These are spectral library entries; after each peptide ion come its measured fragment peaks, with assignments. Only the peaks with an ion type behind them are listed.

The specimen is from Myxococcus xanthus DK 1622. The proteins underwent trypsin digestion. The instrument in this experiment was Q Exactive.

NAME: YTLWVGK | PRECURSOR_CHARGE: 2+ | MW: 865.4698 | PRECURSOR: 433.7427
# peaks
(72.082,0.15) imm V
(74.061,0.03) imm T
(84.081,0.05) imm K-NH3
(86.097,0.53) imm L/I
(129.102,0.07) y1-H2O
(130.087,0.03) y1-NH3
(136.076,1.00) imm Y
(147.113,0.06) y1
(157.097,0.01) VG internal
(159.092,0.12) imm W
(186.124,0.03) y2-H2O
(187.144,0.12) TL-CO internal
(197.128,0.03) TL-H2O internal
(204.134,0.23) y2
(215.139,0.05) TL internal
(237.123,0.24) a2
(247.108,0.07) b2-H2O
(258.161,0.03) WV-CO internal
(265.118,0.08) b2
(272.175,0.03) LW-CO internal
(286.155,0.02) WV internal
(300.171,0.11) LW internal
(303.203,0.21) y3
(360.193,0.02) b3-H2O
(399.239,0.01) LWV internal
(401.217,0.06) TLW internal
(489.282,0.11) y4
(602.367,0.13) y5
(703.416,0.09) y6
//
Posterior probability: 99%

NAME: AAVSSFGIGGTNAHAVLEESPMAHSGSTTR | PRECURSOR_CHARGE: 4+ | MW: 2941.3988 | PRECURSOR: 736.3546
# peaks
(207.113,0.42) SF-CO internal
(209.103,0.15) AH internal
(235.108,0.30) SF internal
(242.150,0.79) b3
(292.129,0.39) SFG internal
(329.181,0.27) b4
(373.183,0.39) y7 2+
(377.217,0.14) y3
(379.162,0.33) SSFG internal
(398.206,0.18) b5-H2O
(521.267,0.35) y5
(522.747,0.70) y10 2+
(566.262,0.74) y11 2+
(608.299,0.84) y6
(718.345,0.29) y21 3+
(728.343,0.14) y7-NH3
(745.358,1.00) y7
(775.041,0.30) y23 3+
(794.048,0.72) y24 3+
(816.395,0.40) y8
(836.912,0.14) y16 2+
(843.065,0.39) y25 3+
(901.090,0.30) y27 3+
(905.433,0.33) y17 2+
(947.434,0.15) y9
(997.983,0.15) y19 2+
(1044.492,0.89) y10
(1077.010,0.29) y21 2+
(1105.519,0.85) y22 2+
(1131.524,0.17) y11
(1190.571,0.30) y24 2+
(1191.067,0.48) y24 2+ iso1
(1389.602,0.18) y13
//
Posterior probability: 99%

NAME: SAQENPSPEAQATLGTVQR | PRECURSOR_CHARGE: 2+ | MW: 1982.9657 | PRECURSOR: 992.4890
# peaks
(159.076,0.10) b2
(175.118,0.09) y1
(185.091,0.03) PS internal
(200.102,0.03) AQ internal
(212.102,0.08) NP internal
(227.102,0.03) PE internal
(244.092,0.03) EN internal
(258.108,0.17) QE internal
(287.135,0.17) b3
(298.138,0.03) PEA internal
(299.134,0.03) NPS internal
(303.175,0.10) y2
(329.143,0.07) AQE internal
(354.138,0.03) QEN-H2O internal
(372.151,0.18) QEN internal
(402.247,0.05) y3
(416.177,0.21) b4
(503.291,0.03) y4
(513.193,0.11) b5-NH3
(530.220,0.15) b5
(560.313,0.26) y5
(610.280,0.03) PSPEAQ internal
(635.842,0.13) y12 2+
(673.402,0.16) y6
(697.278,0.03) b7-NH3
(714.300,0.04) b7
(727.883,0.16) y14 2+
(774.449,0.15) y7
(845.483,0.18) y8
(973.545,0.16) y9
(1044.578,0.17) y10
(1173.608,0.03) y11
(1253.649,0.03) y12-NH3
(1270.673,0.72) y12
(1357.707,0.14) y13
(1437.742,0.07) y14-NH3
(1454.759,1.00) y14
(1568.822,0.17) y15
(1697.836,0.03) y16
(1698.831,0.04) y16 iso1
//
Posterior probability: 99%

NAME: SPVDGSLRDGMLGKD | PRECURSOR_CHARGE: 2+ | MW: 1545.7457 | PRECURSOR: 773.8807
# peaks
(157.097,0.72) a2
(169.133,0.13) PV-CO internal
(185.092,0.82) b2
(186.124,1.00) GK internal
(197.129,0.04) PV internal
(262.140,0.39) y2
(266.149,0.10) b3-H2O
(284.160,0.30) b3
(299.207,0.06) LGK internal
(312.155,0.06) PVD internal
(319.161,0.66) y3
(399.187,0.47) b4
(432.245,0.23) y4
(456.207,0.05) b5
(563.292,0.04) y5
(574.791,0.26) y11 2+
(620.306,0.40) y6
(681.834,0.06) y13 2+
(698.356,0.04) b14-H2O 2+
(707.364,0.21) b14 2+
(717.333,0.06) y7-H2O
(730.361,0.22) y14 2+
(735.338,0.14) y7
(764.873,0.33) precursor-H2O 2+
(812.427,0.28) b8
(927.452,0.53) b9
(984.473,0.13) b10
(1004.530,0.06) y9
(1087.520,0.06) a11
(1091.560,0.05) y10
(1115.517,0.24) b11
(1130.567,0.33) y11-H2O
(1148.571,0.49) y11
(1200.599,0.27) a12
(1228.598,0.45) b12
(1263.601,0.48) y12
(1285.631,0.32) b13
(1362.667,0.25) y13
//
Posterior probability: 99%

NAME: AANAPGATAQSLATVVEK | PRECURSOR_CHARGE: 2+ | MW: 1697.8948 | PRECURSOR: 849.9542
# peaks
(129.102,0.09) y1-H2O
(130.086,0.04) y1-NH3
(143.081,0.15) b2
(147.112,0.10) y1
(155.082,0.07) PG internal
(158.092,0.10) AN-CO internal
(169.097,0.07) AP internal
(186.087,0.15) AN internal
(226.118,0.14) APG internal
(257.124,1.00) b3
(258.146,0.05) y2-H2O
(276.155,0.11) y2
(283.140,0.12) NAP internal
(300.166,0.27) a4
(310.153,0.04) b4-H2O
(311.134,0.05) b4-NH3
(327.167,0.07) PGAT internal
(328.161,0.38) b4
(375.223,0.18) y3
(398.204,0.07) PGATA internal
(465.206,0.05) b6-NH3
(474.291,0.06) y4
(526.261,0.08) PGATAQ internal
(553.274,0.04) b7
(575.342,0.10) y5
(646.377,0.09) y6
(677.373,0.09) y14-H2O 2+
(677.871,0.10) y14-H2O 2+ iso1
(686.376,0.62) y14 2+
(721.896,0.06) y15 2+
(759.464,0.05) y7
(846.492,0.13) y8
(974.551,0.11) y9
(1045.586,0.15) y10
(1146.641,0.15) y11
(1217.664,0.05) y12
(1274.700,0.12) y13
(1353.731,0.04) y14-H2O
(1354.734,0.04) y14-H2O iso1
(1371.748,0.74) y14
//
Posterior probability: 99%

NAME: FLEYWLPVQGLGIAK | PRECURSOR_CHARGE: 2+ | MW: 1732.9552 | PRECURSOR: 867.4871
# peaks
(120.081,0.33) imm F
(129.102,0.10) y1-H2O
(136.076,0.11) imm Y
(143.118,0.05) GL-CO internal
(147.113,0.04) y1
(159.092,0.19) imm W
(169.134,0.06) PV-CO internal
(171.113,0.06) GL internal
(183.150,0.07) LP-CO internal
(197.128,0.05) PV internal
(211.144,0.06) LP internal
(218.150,0.07) y2
(233.165,0.50) a2
(243.134,0.08) LE internal
(261.160,0.42) b2
(265.117,0.05) EY-CO internal
(293.112,0.06) EY internal
(300.171,0.03) WL internal
(322.153,0.05) YW-CO internal
(325.187,0.09) PVQ internal
(350.150,0.11) YW internal
(382.209,0.04) PVQG internal
(388.255,0.12) y4
(390.203,0.28) b3
(406.200,0.05) LEY internal
(461.181,0.07) EYW-H2O internal
(463.231,0.04) YWL internal
(479.191,0.09) EYW internal
(495.295,0.04) PVQGL internal
(552.314,0.08) PVQGLG internal
(558.361,0.15) y6
(592.276,0.04) LEYW internal
(686.421,0.07) y7
(711.349,0.07) a5
(739.347,0.08) b5
(852.421,0.05) b6
(882.541,1.00) y9
(995.623,0.30) y10
(1181.707,0.17) y11
(1344.766,0.05) y12
(1345.771,0.05) y12 iso1
(1473.802,0.04) y13
//
Posterior probability: 99%